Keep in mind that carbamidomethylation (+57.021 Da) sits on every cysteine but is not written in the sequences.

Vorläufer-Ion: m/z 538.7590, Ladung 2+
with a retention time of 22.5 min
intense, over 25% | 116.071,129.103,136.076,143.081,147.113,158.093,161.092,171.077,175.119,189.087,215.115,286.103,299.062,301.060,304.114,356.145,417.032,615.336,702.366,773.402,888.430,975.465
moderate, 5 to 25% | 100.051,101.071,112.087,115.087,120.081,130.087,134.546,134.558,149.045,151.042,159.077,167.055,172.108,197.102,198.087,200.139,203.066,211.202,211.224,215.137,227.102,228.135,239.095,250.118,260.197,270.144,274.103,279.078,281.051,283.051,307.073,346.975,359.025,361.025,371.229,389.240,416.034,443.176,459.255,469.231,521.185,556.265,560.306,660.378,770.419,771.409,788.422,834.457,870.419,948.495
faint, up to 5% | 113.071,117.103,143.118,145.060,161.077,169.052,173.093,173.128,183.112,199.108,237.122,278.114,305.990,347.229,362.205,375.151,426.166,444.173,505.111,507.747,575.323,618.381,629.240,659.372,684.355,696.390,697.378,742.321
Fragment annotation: 147.113 is y1, 260.197 is y2, 389.240 is y3, 615.336 is y5, 702.366 is y6, 773.402 is y7, 888.430 is y8, 975.465 is y9, 189.087 is b2, 304.114 is b3, 375.151 is b4, 129.103 is y1-18, 130.087 is y1-17, 371.229 is y3-18, 684.355 is y6-18, 870.419 is y8-18, 171.077 is b2-18, 286.103 is b3-18, 444.173 is b5-18, 161.092 is a2, 274.103 is internal SDA, 356.145 is internal PEE, 443.176 is internal SPEE, 469.231 is internal PEEL
Best hit: TSDASPEELK
Posterior probability: 0.99
Calculated monoisotopic mass: 1075.5033 Da
Error: +0.1 ppm
Share of listed intensity explained: 47%
Bond coverage: 8 of 9
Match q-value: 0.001
Protein match: Spore coat protein, manganese catalase (cotD, Q181Y5)
Location: 80-89
Organism: Clostridioides difficile
Termini: one end was not made by the enzyme

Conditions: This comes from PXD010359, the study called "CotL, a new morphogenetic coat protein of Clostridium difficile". Derived from Clostridioides difficile 630. Sample conditions: strain: 630; material: spores; extract: total spore proteins, urea 8 M. Proteins were cut into peptides with trypsin. Fragmentation was carried out by HCD, with Q Exactive HF as the instrument.